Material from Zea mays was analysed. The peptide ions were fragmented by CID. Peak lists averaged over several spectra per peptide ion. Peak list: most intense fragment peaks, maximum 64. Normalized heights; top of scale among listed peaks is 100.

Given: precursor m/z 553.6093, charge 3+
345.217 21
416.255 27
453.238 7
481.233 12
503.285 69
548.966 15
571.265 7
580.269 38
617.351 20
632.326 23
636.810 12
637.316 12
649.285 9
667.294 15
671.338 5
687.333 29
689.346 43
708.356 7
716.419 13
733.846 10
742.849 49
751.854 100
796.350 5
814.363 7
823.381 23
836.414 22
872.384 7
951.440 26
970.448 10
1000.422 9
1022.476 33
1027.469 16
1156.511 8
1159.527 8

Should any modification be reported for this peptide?
No, none.

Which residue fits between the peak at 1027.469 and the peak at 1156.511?
The interval measures 129.042 and matches glutamate (E), residue mass 129.043.

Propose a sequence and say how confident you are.
GVETLHADFGESAIGR - high

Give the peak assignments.
y3 345.217
y4 416.255
int(ETLH) 481.233
y5 503.285
y11-H2O^2+ 571.265
y11^2+ 580.269
y6 632.326
y12^2+ 636.810
b6 637.316
y7-H2O 671.338
y13^2+ 687.333
y7 689.346
b7 708.356
b15^2+ 742.849
y14^2+ 751.854
b8 823.381
y8 836.414
y9 951.440
b9 970.448
y10 1022.476
b10 1027.469
b11 1156.511
y11 1159.527

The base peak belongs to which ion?
m/z 751.854 is assigned as y14^2+, that is, the last 14 residues (ETLHADFGESAIGR), charge 2+.

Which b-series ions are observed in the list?
b6, b7, b8, b9, b10, b11 and b15.

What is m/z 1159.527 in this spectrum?
The annotation at m/z 1159.527 is y11, which stands for the last 11 residues (HADFGESAIGR), charge 1+.